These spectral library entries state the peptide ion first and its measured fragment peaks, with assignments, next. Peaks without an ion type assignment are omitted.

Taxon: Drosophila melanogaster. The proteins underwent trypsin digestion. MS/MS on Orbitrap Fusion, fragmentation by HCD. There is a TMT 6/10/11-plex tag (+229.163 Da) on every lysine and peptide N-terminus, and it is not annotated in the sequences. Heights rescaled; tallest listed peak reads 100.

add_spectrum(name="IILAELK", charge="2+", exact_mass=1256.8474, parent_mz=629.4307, ions={
    157.13: (1, "internal LA-CO"),
    185.13: (2, "internal LA"),
    199.18: (2, "internal IL-CO"),
    201.09: (1, "internal AE"),
    227.18: (3, "internal IL"),
    230.17: (100, "tag ion"),
    298.21: (2, "internal ILA"),
    314.17: (3, "internal LAE"),
    315.26: (42, "a1"),
    343.25: (72, "b1"),
    376.28: (45, "y1"),
    427.25: (4, "internal ILAE"),
    428.34: (8, "a2"),
    456.34: (54, "b2"),
    489.36: (33, "y2"),
    541.43: (4, "a3"),
    569.42: (36, "b3"),
    600.39: (3, "y3-H2O"),
    612.46: (2, "a4"),
    618.40: (24, "y3"),
    620.43: (2, "precursor-H2O²⁺"),
    640.46: (25, "b4"),
    689.44: (42, "y4"),
    741.51: (5, "a5"),
    769.50: (43, "b5"),
    802.52: (44, "y5"),
    854.59: (2, "a6"),
    882.59: (13, "b6"),
    897.60: (2, "y6-H2O"),
    915.61: (49, "y6")
})
Posterior probability: 99%

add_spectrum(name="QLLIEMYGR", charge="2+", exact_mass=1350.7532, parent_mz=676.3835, ions={
    136.08: (34, "immonium Y"),
    158.09: (21, "y1-NH3"),
    175.12: (47, "y1"),
    199.18: (6, "internal LL-CO"),
    215.11: (20, "y2-NH3"),
    221.09: (4, "internal YG"),
    227.18: (11, "internal LL"),
    230.17: (78, "tag ion"),
    232.14: (12, "y2"),
    243.13: (11, "internal IE"),
    261.09: (5, "internal EM"),
    267.12: (10, "internal MY-CO"),
    295.11: (4, "internal MY"),
    330.23: (39, "a1"),
    356.22: (9, "internal LIE"),
    358.23: (83, "b1"),
    374.17: (6, "internal IEM"),
    378.18: (24, "y3-NH3"),
    395.20: (11, "y3"),
    443.32: (13, "a2"),
    469.30: (5, "internal LLIE"),
    471.31: (67, "b2"),
    487.26: (4, "internal LIEM"),
    509.22: (8, "y4-NH3"),
    526.24: (54, "y4"),
    556.40: (9, "a3"),
    584.40: (91, "b3"),
    655.29: (19, "y5"),
    667.38: (4, "precursor-H2O²⁺"),
    667.87: (12, "precursor-NH3²⁺"),
    669.49: (5, "a4"),
    697.48: (52, "b4"),
    768.37: (28, "y6"),
    798.53: (8, "a5"),
    826.52: (100, "b5"),
    881.46: (38, "y7"),
    929.57: (4, "a6"),
    957.56: (29, "b6"),
    994.54: (53, "y8"),
    1120.63: (4, "b7")
})
Posterior probability: 99%

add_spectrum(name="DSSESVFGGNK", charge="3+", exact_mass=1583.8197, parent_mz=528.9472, ions={
    120.08: (76, "immonium F"),
    177.10: (5, "internal FG-CO"),
    205.10: (9, "internal FG"),
    230.17: (42, "tag ion"),
    262.12: (2, "internal FGG"),
    345.20: (7, "b1"),
    376.22: (2, "y5²⁺"),
    376.28: (28, "y1"),
    404.23: (2, "a2"),
    432.23: (8, "b2"),
    473.29: (5, "y2-NH3"),
    490.32: (18, "y2"),
    491.27: (4, "a3"),
    501.25: (6, "b3-H2O"),
    519.26: (19, "b3"),
    547.34: (41, "y3"),
    587.34: (8, "y4-NH3"),
    604.36: (100, "y4"),
    620.31: (12, "a4"),
    630.29: (3, "b4-H2O"),
    648.30: (51, "b4"),
    707.34: (22, "a5"),
    717.33: (67, "b5-H2O"),
    734.41: (2, "y5-NH3"),
    735.34: (100, "b5"),
    751.43: (34, "y5"),
    806.41: (21, "a6"),
    816.40: (16, "b6-H2O"),
    834.41: (32, "b6")
})
Posterior probability: 99%

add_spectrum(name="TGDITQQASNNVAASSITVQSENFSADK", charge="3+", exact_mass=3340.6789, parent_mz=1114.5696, ions={
    229.09: (7, "internal NN"),
    230.11: (7, "internal TQ"),
    230.17: (83, "tag ion"),
    316.12: (8, "internal SNN"),
    328.16: (8, "internal QQA"),
    331.22: (8, "b1"),
    376.28: (100, "y1"),
    415.19: (7, "internal QQAS"),
    491.30: (34, "y2"),
    503.27: (69, "b3"),
    562.34: (28, "y3"),
    616.35: (53, "b4"),
    649.37: (53, "y4"),
    699.39: (10, "b5-H2O"),
    717.40: (50, "b5"),
    796.44: (23, "y5"),
    817.46: (9, "a6"),
    827.45: (7, "b6-H2O"),
    845.46: (56, "b6"),
    910.48: (27, "y6"),
    945.52: (11, "a7"),
    973.51: (61, "b7"),
    1039.52: (15, "y7"),
    1044.55: (53, "b8"),
    1126.56: (40, "y8"),
    1131.58: (16, "b9"),
    1237.59: (15, "y9-NH3"),
    1245.63: (15, "b10"),
    1254.61: (20, "y9"),
    1353.68: (11, "y10"),
    1359.67: (19, "b11"),
    1454.73: (15, "y11"),
    1455.73: (16, "y11+i"),
    1458.74: (11, "b12"),
    1459.74: (11, "b12+i"),
    1529.77: (7, "b13"),
    1530.78: (8, "b13+i")
})
Posterior probability: 99%